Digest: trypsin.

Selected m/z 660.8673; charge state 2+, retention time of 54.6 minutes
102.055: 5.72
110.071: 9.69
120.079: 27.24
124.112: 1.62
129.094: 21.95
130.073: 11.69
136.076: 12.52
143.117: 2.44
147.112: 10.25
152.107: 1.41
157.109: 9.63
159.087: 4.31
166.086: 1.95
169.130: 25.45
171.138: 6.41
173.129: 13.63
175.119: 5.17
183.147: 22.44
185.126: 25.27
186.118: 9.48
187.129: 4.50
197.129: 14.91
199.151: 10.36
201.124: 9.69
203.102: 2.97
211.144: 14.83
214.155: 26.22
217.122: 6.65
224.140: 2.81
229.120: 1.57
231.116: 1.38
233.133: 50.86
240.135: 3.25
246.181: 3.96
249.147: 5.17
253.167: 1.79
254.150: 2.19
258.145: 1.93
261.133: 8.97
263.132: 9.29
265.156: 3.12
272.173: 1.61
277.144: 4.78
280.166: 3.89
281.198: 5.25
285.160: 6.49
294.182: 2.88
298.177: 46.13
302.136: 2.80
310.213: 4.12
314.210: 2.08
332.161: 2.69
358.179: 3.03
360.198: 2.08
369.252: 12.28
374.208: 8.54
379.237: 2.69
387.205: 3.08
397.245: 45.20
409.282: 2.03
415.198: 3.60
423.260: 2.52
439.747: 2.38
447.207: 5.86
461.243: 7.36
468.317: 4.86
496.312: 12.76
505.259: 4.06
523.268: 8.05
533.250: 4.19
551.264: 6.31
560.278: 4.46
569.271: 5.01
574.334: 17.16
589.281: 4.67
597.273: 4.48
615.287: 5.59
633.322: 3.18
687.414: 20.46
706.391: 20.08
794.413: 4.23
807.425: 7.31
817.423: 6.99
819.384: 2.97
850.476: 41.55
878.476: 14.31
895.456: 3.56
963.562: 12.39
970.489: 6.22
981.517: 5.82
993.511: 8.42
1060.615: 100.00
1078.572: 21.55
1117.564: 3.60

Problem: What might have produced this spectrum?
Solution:
1. M(+15.99)LPLYLLTNAR, probability 90%

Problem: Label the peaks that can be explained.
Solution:
136.076: Imm-Y
157.109: y1-H2O
175.119: y1
197.129: b2-CH4SO
233.133: a2
294.182: b3-CH4SO
358.179: b3
360.198: y3
374.208: internal PLY
461.243: y4
574.334: y5
687.414: y6
850.476: y7
963.562: y8
1060.615: y9

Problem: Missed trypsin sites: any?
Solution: No missed cleavages.